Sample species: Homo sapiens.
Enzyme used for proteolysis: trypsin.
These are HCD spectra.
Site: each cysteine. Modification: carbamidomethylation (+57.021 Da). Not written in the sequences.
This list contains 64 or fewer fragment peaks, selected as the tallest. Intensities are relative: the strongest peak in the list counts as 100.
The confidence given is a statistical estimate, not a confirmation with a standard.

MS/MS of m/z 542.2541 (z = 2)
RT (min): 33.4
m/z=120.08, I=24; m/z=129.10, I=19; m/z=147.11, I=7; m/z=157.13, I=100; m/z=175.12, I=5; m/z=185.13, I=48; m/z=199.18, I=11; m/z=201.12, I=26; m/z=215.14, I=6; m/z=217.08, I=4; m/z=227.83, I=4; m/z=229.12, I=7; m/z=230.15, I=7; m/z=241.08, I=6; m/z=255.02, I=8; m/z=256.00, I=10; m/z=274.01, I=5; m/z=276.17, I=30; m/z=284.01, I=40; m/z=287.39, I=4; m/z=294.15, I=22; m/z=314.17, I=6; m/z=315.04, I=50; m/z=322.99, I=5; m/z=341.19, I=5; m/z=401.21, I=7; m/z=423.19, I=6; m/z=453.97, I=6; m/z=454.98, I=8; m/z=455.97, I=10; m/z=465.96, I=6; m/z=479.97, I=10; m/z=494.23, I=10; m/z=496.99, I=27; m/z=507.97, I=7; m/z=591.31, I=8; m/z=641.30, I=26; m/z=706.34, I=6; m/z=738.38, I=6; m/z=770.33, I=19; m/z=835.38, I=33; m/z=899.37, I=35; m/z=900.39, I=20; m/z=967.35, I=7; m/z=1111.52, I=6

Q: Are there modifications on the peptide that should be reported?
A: Yes, oxidation on M8.

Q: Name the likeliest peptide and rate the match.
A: ALEEFAEM[Oxidation]K
Estimated confidence: 99%

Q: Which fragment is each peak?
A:
120.08  Imm-F
129.10  y1-H2O
147.11  y1
157.13  a2
185.13  b2
230.15  y2-CH4SO
294.15  y2
314.17  b3
423.19  y3
494.23  y4
641.30  y5
706.34  y6-CH4SO
770.33  y6
835.38  y7-CH4SO
899.37  y7

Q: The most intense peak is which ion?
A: What appears at m/z 157.13 is a2, namely the first 2 residues (AL), charge 1+, minus CO.